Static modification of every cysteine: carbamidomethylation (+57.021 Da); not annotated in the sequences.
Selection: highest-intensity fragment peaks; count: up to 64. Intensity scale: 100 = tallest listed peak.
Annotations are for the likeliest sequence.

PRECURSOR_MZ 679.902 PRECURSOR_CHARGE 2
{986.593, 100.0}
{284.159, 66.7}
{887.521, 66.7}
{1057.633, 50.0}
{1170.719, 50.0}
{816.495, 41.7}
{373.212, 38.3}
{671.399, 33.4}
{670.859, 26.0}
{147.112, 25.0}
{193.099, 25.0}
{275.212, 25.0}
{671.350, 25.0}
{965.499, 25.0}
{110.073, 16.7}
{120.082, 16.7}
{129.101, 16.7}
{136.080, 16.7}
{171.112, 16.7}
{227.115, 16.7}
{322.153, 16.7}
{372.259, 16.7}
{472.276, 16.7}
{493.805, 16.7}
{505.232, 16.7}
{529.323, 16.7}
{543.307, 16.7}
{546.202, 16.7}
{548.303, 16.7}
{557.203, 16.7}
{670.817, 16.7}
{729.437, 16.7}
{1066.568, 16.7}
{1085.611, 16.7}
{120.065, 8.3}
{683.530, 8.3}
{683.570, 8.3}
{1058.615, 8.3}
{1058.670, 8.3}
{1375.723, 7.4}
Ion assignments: y1 +K = 147.112, y2 +K = 275.212, y7 = 816.495, y8 +A = 887.521, y9 +V = 986.593, y9^2 = 493.805, y10 +A = 1057.633, y10^2 = 529.323, y11 +L = 1170.719, b4 = 373.212, b5 +V = 472.276, b6 +A = 543.307, y1-H2O = 129.101, b3-H2O = 284.159, b11-H2O = 1066.568, prec-NH3^2 = 671.399, int. AV = 171.112
Proposed sequence: STLAVAQSNIVKK
Confidence in the match: high
Calculated monoisotopic mass: 1357.7929 Da | Neutral mass: 1357.789 Da | Order not shown by the fragments: S1-T2, Q7-V11

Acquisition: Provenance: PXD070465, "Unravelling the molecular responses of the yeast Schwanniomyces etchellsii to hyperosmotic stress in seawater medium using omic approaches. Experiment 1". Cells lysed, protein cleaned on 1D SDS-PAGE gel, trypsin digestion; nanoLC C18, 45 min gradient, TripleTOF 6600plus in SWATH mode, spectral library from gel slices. Conditions of this sample: organism: Schwanniomyces etchellsii; strain: CECT 11406; material: yeast cells. Proteins were subjected to digestion with trypsin. Spectrometer: TripleTOF 6600+.